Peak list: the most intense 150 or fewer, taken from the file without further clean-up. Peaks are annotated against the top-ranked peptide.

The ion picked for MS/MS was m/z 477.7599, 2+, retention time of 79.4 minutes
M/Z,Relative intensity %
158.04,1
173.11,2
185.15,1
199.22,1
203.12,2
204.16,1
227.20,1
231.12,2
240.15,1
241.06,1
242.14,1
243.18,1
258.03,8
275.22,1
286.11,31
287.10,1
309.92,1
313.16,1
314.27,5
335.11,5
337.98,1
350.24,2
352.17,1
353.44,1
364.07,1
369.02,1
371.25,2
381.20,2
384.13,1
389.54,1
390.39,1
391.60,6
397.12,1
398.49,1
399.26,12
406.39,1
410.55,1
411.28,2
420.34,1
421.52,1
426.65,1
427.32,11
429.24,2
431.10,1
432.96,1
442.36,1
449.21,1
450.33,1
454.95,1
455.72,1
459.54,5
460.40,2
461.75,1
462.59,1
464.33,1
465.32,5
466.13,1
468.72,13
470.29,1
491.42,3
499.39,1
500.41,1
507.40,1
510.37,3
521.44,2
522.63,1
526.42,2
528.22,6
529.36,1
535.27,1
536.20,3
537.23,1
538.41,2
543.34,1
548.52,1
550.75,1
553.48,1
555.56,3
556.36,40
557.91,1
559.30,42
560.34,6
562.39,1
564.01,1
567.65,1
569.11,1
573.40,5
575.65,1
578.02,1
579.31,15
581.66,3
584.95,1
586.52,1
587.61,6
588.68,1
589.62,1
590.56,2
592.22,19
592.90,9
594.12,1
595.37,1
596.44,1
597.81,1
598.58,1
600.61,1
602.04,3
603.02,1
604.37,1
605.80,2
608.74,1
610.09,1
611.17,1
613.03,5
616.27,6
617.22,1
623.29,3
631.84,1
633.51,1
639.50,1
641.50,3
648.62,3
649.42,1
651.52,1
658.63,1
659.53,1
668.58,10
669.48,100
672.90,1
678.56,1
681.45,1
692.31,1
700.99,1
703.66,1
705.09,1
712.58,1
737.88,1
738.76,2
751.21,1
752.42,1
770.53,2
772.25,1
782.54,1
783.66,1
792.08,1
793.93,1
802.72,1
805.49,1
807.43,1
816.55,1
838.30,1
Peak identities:
- 314.27: y2+
- 427.32: y3+
- 556.36: y4+
- 669.48: y5+
- 173.11: b2+
- 286.11: b3+
- 399.26: b4+
- 528.22: b5+
- 641.50: b6+
- 510.37: b5-H2O+
- 468.72: prec-H2O++
- 529.36: b5+ 13C
Possible peptides:
  DGIIELER[Label:13C(6)15N(4)], confident
Error: -0.5 ppm
Explained intensity: 44%
Backbone bonds with an ion: 5 of 7
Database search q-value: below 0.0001
Protein match: Pyruvate kinase (pyk, Q99TG5)
Neutral mass: 953.505 Da
Order taken from the database: D1-G2, E7-R8

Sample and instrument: The sample comes from Staphylococcus aureus subsp. aureus str. Newman. Digestion enzyme: trypsin. Fragmentation was done with CID. Fragment m/z values are accurate only to about 0.5.